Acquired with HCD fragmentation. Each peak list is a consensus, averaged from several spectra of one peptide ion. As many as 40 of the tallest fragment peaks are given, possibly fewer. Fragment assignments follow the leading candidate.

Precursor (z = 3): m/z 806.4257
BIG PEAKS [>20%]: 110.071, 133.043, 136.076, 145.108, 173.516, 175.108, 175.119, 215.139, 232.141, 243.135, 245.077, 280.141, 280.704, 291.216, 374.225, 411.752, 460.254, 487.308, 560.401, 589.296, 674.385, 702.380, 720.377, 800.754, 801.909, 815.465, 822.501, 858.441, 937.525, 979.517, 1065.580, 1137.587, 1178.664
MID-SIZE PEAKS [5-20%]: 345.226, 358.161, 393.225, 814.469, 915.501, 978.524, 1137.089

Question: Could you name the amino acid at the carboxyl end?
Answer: Residue: lysine (K).

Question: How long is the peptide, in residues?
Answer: The peptide has 17 residues.

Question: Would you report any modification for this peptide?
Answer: Yes, as follows: an iTRAQ 4-plex tag on the N-terminus, carbamidomethylation on C9 and an iTRAQ 4-plex tag on K17.

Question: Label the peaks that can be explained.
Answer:
291.22	y1 +K[+144.1021]
560.40	y3 +LR
280.70	y3^2+
822.50	y5 +FD
411.75	y5^2+
937.53	y6 +D
1065.58	y7 +Q
1178.66	y8 +L
720.38	y10^2+ +TC[+57.0215]
801.91	y11^2+ +Y
979.52	y14^2+ +ELL
232.14	b1 +[+144.1021]-S
345.23	b2 +L
460.25	b3 +D
589.30	b4 +E
702.38	b5 +L
815.47	b6 +L
978.52	b7 +Y
674.39	a5
800.75	parent-NH3^3+
215.14	internal-EL-CO
243.14	internal-EL
245.08	internal-DE
358.16	internal-LDE
133.04	immonium C(cam)
136.08	immonium Y
145.11	tag ion

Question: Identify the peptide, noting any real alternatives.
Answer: [+144.1021]-SLDELLYTC[+57.0215]LQDFDLRK[+144.1021], high, 99%

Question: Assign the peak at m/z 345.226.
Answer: The peak at m/z 345.226 is the ion b2, which here means the first 2 residues (SL), charge 1+.

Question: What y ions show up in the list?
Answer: y1, y3, y5, y6, y7, y8, y10, y11 and y14.